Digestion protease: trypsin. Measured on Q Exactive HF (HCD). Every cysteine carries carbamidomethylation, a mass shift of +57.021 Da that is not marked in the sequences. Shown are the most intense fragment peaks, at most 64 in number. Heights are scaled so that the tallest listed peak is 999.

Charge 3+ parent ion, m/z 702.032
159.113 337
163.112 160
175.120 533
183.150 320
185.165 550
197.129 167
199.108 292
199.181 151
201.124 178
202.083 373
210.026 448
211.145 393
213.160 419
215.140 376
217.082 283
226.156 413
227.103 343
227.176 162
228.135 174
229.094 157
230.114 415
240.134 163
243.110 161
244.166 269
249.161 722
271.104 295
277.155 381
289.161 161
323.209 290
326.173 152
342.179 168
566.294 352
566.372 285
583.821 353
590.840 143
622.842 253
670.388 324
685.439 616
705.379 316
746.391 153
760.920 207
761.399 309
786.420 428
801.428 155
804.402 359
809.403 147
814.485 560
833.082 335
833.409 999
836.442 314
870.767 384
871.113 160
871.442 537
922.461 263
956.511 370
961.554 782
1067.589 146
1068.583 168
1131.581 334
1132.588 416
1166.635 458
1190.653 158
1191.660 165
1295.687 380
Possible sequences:
1. GGQNNLLYLPLDKM(+15.99)IEGGR - high, 90%
Modifications: oxidation on M14 | Theoretical neutral mass: 2103.0783 Da | Intensity explained: 18% | Bond coverage: 6 of 18 | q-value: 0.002
Marked peaks:
| m/z | ion |
|---|---|
| 175.12 | y1 |
| 289.16 | y3 |
| 1131.58 | y10 |
| 566.29 | y10^2 |
| 622.84 | y11^2 |
| 760.92 | y13^2 |
| 243.11 | b3 |
| 1067.59 | y10-CH4SO |
| 590.84 | y11-CH4SO^2 |
| 1166.64 | b11-NH3 |
| 705.38 | b13-NH3^2 |
| 1068.58 | y10-CH4SO isotope |
| 1132.59 | y10 isotope |